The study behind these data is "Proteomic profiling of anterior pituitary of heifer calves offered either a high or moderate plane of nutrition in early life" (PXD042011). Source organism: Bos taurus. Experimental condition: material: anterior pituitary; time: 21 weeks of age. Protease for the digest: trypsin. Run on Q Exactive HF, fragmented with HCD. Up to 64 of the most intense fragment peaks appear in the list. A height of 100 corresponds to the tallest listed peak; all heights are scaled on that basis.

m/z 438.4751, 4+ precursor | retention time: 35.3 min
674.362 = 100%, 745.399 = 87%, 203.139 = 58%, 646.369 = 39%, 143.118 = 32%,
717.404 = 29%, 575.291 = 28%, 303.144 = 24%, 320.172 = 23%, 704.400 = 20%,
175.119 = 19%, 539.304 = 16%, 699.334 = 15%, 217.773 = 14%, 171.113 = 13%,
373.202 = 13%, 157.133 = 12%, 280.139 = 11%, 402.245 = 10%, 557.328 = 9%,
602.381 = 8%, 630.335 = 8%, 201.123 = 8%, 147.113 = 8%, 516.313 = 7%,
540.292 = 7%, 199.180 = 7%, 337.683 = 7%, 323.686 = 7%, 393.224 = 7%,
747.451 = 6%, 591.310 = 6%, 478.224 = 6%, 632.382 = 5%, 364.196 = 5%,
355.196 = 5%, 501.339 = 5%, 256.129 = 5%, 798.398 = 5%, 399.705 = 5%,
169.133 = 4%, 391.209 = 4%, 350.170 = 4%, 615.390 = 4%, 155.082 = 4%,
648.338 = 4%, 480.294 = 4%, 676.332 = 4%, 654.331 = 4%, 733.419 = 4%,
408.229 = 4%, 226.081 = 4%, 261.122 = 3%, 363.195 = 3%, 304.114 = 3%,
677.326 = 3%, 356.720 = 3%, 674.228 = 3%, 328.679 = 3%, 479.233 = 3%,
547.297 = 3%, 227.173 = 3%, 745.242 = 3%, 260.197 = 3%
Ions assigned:
m/z 175.12: y1
m/z 402.25: y3
m/z 539.30: y4
m/z 699.33: y5
m/z 350.17: y5²⁺
m/z 798.40: y6
m/z 399.71: y6²⁺
m/z 280.14: b3
m/z 393.22: b4
m/z 540.29: b5
m/z 654.33: b6
Top candidate: AAHIFNEGLVC(+57.02)HQVR, strong
Elemental formula: C76H119N25O21S
Bond coverage: 9 of 14
From protein: Myosin IB (MYO1B, A0ABI0NT79)
Residues: 674-688